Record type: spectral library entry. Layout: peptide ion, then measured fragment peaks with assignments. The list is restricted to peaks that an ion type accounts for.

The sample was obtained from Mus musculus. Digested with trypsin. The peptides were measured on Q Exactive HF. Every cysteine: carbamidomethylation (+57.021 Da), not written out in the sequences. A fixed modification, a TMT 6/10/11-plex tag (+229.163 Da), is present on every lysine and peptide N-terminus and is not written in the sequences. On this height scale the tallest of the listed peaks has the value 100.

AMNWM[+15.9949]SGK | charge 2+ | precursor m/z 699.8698
'230.1705','100' <intact tag>;
'273.2127','31' <a1+>;
'301.2077','46' <b1+>;
'376.2764','24' <y1+>;
'404.2536','8' <a2+>;
'432.2485','28' <b2+>;
'433.2980','27' <y2+>;
'518.2966','15' <a3+>;
'520.3304','30' <y3+>;
'546.2912','43' <b3+>;
'603.3672','36' <y4-CH4SO+>;
'667.3674','4' <y4+>;
'667.8694','58' <precursor-CH4SO++>;
'704.3765','47' <a4+>;
'732.3710','16' <b4+>;
'789.4474','12' <y5-CH4SO+>;
'815.4088','10' <b5-CH4SO+>;
'902.4382','4' <b6-CH4SO+>;
'903.4960','11' <y6-CH4SO+>;
'1034.5287','10' <y7-CH4SO+>
P(correct): 0.99

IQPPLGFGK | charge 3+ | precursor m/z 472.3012
'101.0715','6' <Imm-Q>;
'120.0812','100' <Imm-F>;
'230.1706','96' <intact tag>;
'315.2598','23' <a1+>;
'343.2547','62' <b1+>;
'376.2760','37' <y1+>;
'433.2978','69' <y2+>;
'443.3192','14' <a2+>;
'568.3679','5' <b3+>;
'580.3673','12' <y3+>;
'637.3879','43' <y4+>;
'750.4677','8' <y5+>
P(correct): 0.99

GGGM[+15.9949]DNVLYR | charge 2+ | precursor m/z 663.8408
'112.0875','13' <Imm-R-NH3>;
'136.0761','36' <Imm-Y>;
'158.0927','23' <y1-NH3+>;
'175.1192','95' <y1+>;
'230.1706','70' <intact tag>;
'259.1979','9' <a1+>;
'287.1924','11' <b1+>;
'321.1562','29' <y2-NH3+>;
'338.1822','13' <y2+>;
'401.2351','20' <b3+>;
'434.2409','13' <y3-NH3+>;
'451.2673','9' <y3+>;
'484.2726','13' <b4-CH4SO+>;
'599.2996','70' <b5-CH4SO+>;
'631.8397','100' <precursor-CH4SO++>;
'647.3522','11' <y5-NH3+>;
'713.3434','92' <b6-CH4SO+>;
'777.3408','15' <b6+>;
'779.4088','19' <y6+>;
'812.4116','55' <b7-CH4SO+>;
'925.4956','21' <b8-CH4SO+>
P(correct): 0.99

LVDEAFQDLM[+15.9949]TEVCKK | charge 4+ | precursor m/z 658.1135
'101.0717','8' <Imm-Q>;
'102.0556','6' <Imm-E>;
'120.0812','100' <Imm-F>;
'230.1706','37' <intact tag>;
'244.0930','12' <internal QD>;
'276.1349','7' <internal FQ>;
'315.2597','7' <a1+>;
'343.2549','17' <b1+>;
'367.2706','4' <y2++>;
'376.2765','16' <y1+>;
'391.1616','6' <internal FQD>;
'442.3234','14' <b2+>;
'447.2865','17' <y3++>;
'496.8210','21' <y4++>;
'557.3508','49' <b3+>;
'561.3427','15' <y5++>;
'611.8664','30' <y6++>;
'653.3854','30' <y7-CH4SO++>;
'685.3872','8' <y7++>;
'686.3937','73' <b4+>;
'729.4359','13' <a5+>;
'757.4311','83' <b5+>;
'876.5018','8' <a6+>;
'893.5678','5' <y3+>;
'904.4999','17' <b6+>;
'1147.5839','12' <b8+>
P(correct): 0.99

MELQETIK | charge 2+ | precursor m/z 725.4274
'230.1706','100' <intact tag>;
'242.1503','4' <internal LQ>;
'333.2160','13' <a1+>;
'361.2112','23' <b1+>;
'376.2764','41' <y1+>;
'462.2597','14' <a2+>;
'489.3602','12' <y2+>;
'490.2541','45' <b2+>;
'575.3449','8' <a3+>;
'590.4092','15' <y3+>;
'603.3389','20' <b3+>;
'703.4042','8' <a4+>;
'719.4526','10' <y4+>;
'731.3979','21' <b4+>;
'830.4815','4' <y5-NH3+>;
'832.4448','8' <a5+>;
'847.5110','7' <y5+>;
'860.4405','21' <b5+>;
'933.4940','5' <a6+>;
'943.4791','6' <b6-H2O+>;
'960.5983','6' <y6+>;
'961.4890','14' <b6+>;
'1074.5729','3' <b7+>;
'1089.6372','4' <y7+>
P(correct): 0.99